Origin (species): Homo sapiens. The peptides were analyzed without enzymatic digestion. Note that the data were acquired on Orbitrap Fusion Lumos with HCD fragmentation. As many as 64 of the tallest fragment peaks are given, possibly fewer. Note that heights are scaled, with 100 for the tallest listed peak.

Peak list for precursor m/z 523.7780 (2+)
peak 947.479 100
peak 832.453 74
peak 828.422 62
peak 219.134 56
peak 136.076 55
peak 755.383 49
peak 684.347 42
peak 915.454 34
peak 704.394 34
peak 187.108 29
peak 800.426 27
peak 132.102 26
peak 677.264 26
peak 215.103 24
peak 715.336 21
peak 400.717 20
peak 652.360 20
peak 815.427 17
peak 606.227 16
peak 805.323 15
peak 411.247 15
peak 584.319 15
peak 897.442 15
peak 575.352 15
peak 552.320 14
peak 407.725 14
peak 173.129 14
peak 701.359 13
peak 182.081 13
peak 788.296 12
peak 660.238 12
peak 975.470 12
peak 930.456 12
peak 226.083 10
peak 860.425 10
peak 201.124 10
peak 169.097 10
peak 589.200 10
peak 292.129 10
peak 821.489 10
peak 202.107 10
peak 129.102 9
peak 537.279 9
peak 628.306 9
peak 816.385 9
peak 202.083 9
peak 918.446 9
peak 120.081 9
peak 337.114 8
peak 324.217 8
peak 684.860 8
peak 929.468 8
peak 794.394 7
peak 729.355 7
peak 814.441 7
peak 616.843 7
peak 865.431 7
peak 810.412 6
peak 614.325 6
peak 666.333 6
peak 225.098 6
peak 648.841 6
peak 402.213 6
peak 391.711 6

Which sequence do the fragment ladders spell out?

Precursor m/z = 523.7780, charge = 2+, neutral mass = 1045.541 Da.

y ions in order from the C-terminus, measured from water plus a proton (19.018):
y1 132.102: +113.084 = L/I
y2 219.134: +87.032 = S
y(n) 575.352: +356.218 = a gap of unknown composition
y(n) 704.394: +129.042 = E
y(n) 832.453: +128.059 = Q
y(n) 947.479: +115.026 = D
Between the last y ion and the whole peptide (MH+): 99.07 = V

b series (read from the N-terminus; start 1.007, a proton):
b2 215.103: +214.096 = perhaps D + V (order unknown)
b(n) 628.306: +413.203 = a gap of unknown composition
b(n) 715.336: +87.030 = S
b(n) 828.422: +113.086 = L/I
b(n) 915.454: +87.032 = S
How far from the last b ion to MH+ minus water? 113.08 = L/I

Given the precursor mass, the b ion at 628.306 and the y ion at 575.352 break bonds that are 156.10 apart: R

Peptide match VDQERSLSL; calc. mass 1045.540 Da. Note that the steps do not separate L from I.

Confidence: high
What each peak is: 132.102 [y1], 219.134 [y2], 575.352 [y5], 704.394 [y6], 832.453 [y7], 947.479 [y8], 215.103 [b2], 628.306 [b5], 715.336 [b6], 828.422 [b7], 915.454 [b8], 201.124 [y2-H2O], 814.441 [y7-H2O], 815.427 [y7-NH3], 407.725 [y7-H2O^2], 929.468 [y8-H2O], 930.456 [y8-NH3], 810.412 [b7-H2O], 897.442 [b8-H2O], 187.108 [a2], 800.426 [a7]